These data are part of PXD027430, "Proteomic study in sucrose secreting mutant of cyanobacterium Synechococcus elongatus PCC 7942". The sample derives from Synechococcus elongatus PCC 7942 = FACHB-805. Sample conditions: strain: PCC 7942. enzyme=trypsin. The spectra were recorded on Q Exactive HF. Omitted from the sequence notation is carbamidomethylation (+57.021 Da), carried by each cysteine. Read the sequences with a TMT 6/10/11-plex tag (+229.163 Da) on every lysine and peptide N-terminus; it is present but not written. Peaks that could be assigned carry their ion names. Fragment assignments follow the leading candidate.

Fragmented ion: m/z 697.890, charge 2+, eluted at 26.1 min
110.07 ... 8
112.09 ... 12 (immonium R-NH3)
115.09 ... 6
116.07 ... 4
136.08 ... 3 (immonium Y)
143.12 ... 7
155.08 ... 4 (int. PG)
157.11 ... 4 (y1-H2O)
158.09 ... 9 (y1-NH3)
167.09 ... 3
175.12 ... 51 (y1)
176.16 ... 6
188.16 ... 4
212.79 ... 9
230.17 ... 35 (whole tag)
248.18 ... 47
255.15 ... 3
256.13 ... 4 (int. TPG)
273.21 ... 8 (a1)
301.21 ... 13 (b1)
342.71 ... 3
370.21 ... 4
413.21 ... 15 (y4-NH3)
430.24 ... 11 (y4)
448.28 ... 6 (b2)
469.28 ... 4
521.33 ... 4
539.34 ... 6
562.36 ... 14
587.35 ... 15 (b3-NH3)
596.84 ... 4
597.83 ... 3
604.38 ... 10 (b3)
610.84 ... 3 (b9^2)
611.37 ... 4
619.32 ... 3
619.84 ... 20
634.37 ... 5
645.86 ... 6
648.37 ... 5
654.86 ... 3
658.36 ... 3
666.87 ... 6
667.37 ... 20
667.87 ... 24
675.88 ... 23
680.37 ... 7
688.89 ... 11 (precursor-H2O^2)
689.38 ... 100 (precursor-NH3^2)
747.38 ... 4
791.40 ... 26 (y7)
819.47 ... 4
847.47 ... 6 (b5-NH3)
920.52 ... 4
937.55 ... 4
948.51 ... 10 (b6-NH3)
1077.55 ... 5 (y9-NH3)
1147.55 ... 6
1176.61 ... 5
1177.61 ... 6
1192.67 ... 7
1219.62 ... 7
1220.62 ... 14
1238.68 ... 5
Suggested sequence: AFRPYTPGTR - secure
Elemental formula: C61[13C]4H100N17[15N]O16 | Order not shown by the fragments: P4-T6, P7-T9